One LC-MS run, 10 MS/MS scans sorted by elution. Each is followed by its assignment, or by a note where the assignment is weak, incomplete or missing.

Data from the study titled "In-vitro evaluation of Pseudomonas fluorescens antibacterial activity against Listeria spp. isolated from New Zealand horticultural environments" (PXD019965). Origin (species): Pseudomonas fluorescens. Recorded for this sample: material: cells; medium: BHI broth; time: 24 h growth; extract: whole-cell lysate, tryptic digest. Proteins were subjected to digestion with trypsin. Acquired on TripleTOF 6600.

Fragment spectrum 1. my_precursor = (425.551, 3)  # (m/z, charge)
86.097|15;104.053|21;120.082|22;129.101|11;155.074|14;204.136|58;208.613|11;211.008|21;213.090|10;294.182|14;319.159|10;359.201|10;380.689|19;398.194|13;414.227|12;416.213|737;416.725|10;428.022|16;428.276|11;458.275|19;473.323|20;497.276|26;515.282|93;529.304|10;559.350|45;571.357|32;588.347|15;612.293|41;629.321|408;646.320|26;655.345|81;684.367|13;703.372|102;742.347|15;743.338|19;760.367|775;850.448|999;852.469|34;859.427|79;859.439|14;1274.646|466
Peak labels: 204.136 -> y2 +GK, 319.159 -> y3 +D, 416.213 -> y4 +P, 208.613 -> y4(2+), 646.320 -> y6 +MV, 414.227 -> b4, 515.282 -> b5 +T, 629.321 -> b6 +N, 760.367 -> b7 +M, 380.689 -> b7(2+), 859.439 -> b8 +V, 129.101 -> y1-H2O, 497.276 -> b5-H2O, 612.293 -> b6-NH3, 742.347 -> b7-H2O, 743.338 -> b7-NH3, 1274.646 -> precursor, 86.097 -> L/I immonium, 104.053 -> M immonium
Top hit: KGDLTNMVPDGK
ID confidence: confident
Other candidates: none

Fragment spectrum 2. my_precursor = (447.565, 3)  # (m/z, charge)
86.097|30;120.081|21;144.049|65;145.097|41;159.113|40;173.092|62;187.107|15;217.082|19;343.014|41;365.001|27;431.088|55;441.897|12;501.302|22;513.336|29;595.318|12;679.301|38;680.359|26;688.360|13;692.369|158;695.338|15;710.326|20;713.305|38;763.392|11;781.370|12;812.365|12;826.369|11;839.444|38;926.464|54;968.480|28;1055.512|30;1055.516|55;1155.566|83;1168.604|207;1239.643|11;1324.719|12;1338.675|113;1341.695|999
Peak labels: 595.318 -> y4, 692.369 -> y5 +P, 839.444 -> y6 +F, 968.480 -> y7 +E, 1055.516 -> y8 +S, 1168.604 -> y9 +I, 1239.643 -> y10 +A, 173.092 -> b2 +TA, 145.097 -> a2, 441.897 -> precursor-NH3(3+), 86.097 -> L/I immonium, 120.081 -> F immonium
Top hit: TAISEFPEYKR
ID confidence: confident
Other candidates: none

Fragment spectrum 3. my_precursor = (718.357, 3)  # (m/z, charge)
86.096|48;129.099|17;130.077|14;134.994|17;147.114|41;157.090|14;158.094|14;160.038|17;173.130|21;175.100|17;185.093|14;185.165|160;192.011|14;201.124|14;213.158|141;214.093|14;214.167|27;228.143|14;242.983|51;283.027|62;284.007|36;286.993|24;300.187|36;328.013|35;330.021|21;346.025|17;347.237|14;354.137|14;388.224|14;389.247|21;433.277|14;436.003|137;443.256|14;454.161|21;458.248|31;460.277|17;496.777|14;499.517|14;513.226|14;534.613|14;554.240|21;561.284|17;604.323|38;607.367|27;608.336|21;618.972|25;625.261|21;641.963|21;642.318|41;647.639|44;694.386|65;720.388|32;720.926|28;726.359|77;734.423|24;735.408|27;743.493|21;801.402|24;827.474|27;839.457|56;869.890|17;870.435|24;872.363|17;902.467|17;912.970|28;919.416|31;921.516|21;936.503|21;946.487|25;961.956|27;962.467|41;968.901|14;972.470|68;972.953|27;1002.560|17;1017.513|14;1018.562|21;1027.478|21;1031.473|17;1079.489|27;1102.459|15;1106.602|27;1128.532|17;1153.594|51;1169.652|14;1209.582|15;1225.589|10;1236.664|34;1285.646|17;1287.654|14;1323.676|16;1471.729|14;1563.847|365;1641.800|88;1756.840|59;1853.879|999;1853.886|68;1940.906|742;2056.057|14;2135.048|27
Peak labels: 147.114 -> y1 +K, 726.359 -> y6, 839.457 -> y7 +I, 1153.594 -> y10 +GEK, 1641.800 -> y15, 1756.840 -> y16 +D, 1853.879 -> y17 +P, 1940.906 -> y18 +S, 647.639 -> y18(3+), 213.158 -> b2 +VL, 300.187 -> b3 +S, 961.956 -> y18-H2O(2+), 185.165 -> a2, 173.130 -> internal LS-CO, 185.093 -> internal SP, 201.124 -> internal LS, 86.096 -> L/I immonium
Top hit: VLSPDGNSTEGEKITYDTVK
ID confidence: fairly confident
Other candidates: none

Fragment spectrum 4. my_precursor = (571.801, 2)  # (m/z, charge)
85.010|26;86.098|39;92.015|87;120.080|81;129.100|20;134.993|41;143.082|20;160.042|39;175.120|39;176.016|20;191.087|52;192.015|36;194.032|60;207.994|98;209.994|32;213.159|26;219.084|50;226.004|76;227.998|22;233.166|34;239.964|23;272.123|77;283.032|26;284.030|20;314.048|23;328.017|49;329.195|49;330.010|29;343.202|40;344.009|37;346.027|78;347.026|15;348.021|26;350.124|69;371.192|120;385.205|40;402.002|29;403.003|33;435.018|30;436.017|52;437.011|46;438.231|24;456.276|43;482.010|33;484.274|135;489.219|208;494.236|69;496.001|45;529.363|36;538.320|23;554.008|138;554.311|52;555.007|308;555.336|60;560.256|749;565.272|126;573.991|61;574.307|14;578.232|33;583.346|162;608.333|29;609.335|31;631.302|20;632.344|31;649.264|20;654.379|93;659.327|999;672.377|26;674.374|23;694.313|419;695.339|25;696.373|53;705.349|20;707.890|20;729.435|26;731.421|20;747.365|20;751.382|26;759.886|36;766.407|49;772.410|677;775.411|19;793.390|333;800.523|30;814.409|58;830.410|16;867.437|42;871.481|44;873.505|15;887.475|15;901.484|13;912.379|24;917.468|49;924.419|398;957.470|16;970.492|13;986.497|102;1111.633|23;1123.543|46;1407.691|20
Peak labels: 175.120 -> y1 +R, 329.195 -> y3 +PG, 489.219 -> y4 +C[Carbamidomethyl], 560.256 -> y5 +A, 659.327 -> y6 +V, 772.410 -> y7 +L, 871.481 -> y8 +V, 986.497 -> y9 +D, 272.123 -> b3 +GVD, 371.192 -> b4 +V, 484.274 -> b5 +L, 583.346 -> b6 +V, 654.379 -> b7 +A, 814.409 -> b8 +C[Carbamidomethyl], 129.100 -> a2, 213.159 -> internal VL, 86.098 -> L/I immonium
Top hit: GVDVLVAC[Carbamidomethyl]PGR
ID confidence: confident
Other candidates: none

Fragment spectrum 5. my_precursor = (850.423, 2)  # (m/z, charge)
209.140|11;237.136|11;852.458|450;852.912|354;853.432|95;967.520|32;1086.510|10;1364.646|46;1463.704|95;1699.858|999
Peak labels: 1364.646 -> y13, 1463.704 -> y14 +V, 237.136 -> b2 +HV, 209.140 -> a2
Top hit: HVVGSTAMDQVLTEGR
ID confidence: tentative
Other candidates: none

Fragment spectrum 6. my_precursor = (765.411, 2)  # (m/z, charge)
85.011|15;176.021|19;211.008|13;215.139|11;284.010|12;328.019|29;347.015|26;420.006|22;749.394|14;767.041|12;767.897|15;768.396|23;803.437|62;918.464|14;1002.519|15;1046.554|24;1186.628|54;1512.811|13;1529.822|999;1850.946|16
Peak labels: 803.437 -> y7, 918.464 -> y8 +D, 1046.554 -> y9 +K, 215.139 -> a2, 1529.822 -> precursor
Top hit: EILQKDPIIDSMK
ID confidence: fairly confident
Other candidates: none

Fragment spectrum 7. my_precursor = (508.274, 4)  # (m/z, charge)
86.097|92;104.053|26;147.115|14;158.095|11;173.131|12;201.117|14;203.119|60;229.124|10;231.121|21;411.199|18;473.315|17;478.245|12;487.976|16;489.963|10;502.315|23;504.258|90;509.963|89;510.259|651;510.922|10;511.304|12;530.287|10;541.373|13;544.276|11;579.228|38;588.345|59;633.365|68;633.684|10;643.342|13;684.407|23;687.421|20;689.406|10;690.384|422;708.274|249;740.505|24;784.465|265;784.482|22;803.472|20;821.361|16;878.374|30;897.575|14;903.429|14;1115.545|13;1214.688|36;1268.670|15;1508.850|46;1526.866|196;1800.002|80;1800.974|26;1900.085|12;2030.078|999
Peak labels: 473.315 -> y4, 588.345 -> y5 +D, 687.421 -> y6 +V, 784.465 -> y7 +P, 1800.002 -> y16, 633.684 -> y17(3+) +V, 231.121 -> b2 +MV, 903.429 -> b8, 158.095 -> y1-NH3, 203.119 -> a2, 2030.078 -> precursor, 86.097 -> L/I immonium, 104.053 -> M immonium
Top hit: MVEMLNKGETLPVDLKGR
ID confidence: fairly confident
Other candidates: none

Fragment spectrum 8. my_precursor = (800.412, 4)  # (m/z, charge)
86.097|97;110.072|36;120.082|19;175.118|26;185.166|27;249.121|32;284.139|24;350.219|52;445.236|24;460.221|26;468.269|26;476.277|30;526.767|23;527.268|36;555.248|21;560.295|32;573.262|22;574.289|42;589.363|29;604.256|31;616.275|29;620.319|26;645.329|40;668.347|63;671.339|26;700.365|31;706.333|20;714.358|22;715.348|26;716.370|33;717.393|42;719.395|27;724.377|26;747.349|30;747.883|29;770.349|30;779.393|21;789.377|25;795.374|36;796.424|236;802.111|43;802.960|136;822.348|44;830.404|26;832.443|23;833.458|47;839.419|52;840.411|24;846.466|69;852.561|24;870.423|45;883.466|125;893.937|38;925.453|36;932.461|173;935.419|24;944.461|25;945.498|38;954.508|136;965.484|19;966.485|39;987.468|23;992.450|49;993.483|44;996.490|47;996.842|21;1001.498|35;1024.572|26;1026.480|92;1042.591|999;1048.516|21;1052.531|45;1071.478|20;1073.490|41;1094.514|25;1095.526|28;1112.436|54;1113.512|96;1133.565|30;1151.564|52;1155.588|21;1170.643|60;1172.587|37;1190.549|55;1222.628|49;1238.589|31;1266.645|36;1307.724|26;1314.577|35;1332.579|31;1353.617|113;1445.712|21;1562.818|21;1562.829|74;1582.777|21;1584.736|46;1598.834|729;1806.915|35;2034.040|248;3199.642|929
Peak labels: 175.118 -> y1 +R, 476.277 -> y4 +TSL, 589.363 -> y5 +L, 846.466 -> y7 +EQ, 1042.591 -> y9 +PV, 1170.643 -> y10 +Q, 1307.724 -> y11 +H, 1562.829 -> y14 +GPT, 839.419 -> y15(2+) +D, 1806.915 -> y16 +E, 932.461 -> y17(2+) +G, 2034.040 -> y19 +GL, 716.370 -> y20(3+) +I, 350.219 -> b3 +VIH, 965.484 -> b8, 1052.531 -> b9 +S, 526.767 -> b9(2+), 1222.628 -> b11 +IG, 668.347 -> b12(2+) +L, 1024.572 -> y9-H2O, 832.443 -> b7-H2O, 574.289 -> b10-H2O(2+), 185.166 -> a2, 86.097 -> L/I immonium, 110.072 -> H immonium
Top hit: VIHVYTHDSIGLGEDGPTHQPVEQLTSLR
ID confidence: confident
Other candidates: none

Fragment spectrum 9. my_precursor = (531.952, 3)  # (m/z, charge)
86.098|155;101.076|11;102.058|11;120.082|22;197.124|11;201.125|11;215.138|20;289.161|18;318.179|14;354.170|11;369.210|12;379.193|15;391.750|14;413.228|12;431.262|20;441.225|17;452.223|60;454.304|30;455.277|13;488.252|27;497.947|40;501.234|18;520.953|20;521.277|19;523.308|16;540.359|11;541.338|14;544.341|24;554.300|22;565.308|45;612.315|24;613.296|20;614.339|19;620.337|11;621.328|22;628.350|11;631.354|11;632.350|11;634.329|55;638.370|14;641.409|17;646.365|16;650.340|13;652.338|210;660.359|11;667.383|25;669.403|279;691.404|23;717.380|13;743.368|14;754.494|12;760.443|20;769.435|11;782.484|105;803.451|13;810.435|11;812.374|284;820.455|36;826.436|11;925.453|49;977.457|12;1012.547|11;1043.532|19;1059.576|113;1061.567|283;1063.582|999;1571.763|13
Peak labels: 289.161 -> y3 +GGR, 452.223 -> y4 +Y, 565.308 -> y5 +L, 652.338 -> y6 +S, 812.374 -> y7 +C[Carbamidomethyl], 925.453 -> y8 +I, 541.338 -> b5, 669.403 -> b6 +Q, 782.484 -> b7 +I, 391.750 -> b7(2+), 634.329 -> y6-H2O, 641.409 -> a6, 754.494 -> a7, 86.098 -> L/I immonium
Top hit: RALISQIC[Carbamidomethyl]SLYGGR
ID confidence: confident
Other candidates: none

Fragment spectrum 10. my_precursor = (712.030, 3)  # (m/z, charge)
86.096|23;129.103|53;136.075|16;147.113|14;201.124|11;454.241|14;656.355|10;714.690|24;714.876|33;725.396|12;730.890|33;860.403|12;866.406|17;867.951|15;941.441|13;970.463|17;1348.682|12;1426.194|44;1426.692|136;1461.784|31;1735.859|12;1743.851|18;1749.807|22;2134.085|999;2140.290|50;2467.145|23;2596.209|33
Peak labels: 147.113 -> y1 +K, 1743.851 -> b15, 129.103 -> y1-H2O, 2134.085 -> precursor, 86.096 -> L/I immonium, 136.075 -> Y immonium
Top hit: TGNKFERPVTVGYMYMLK
ID confidence: tentative
Other candidates: none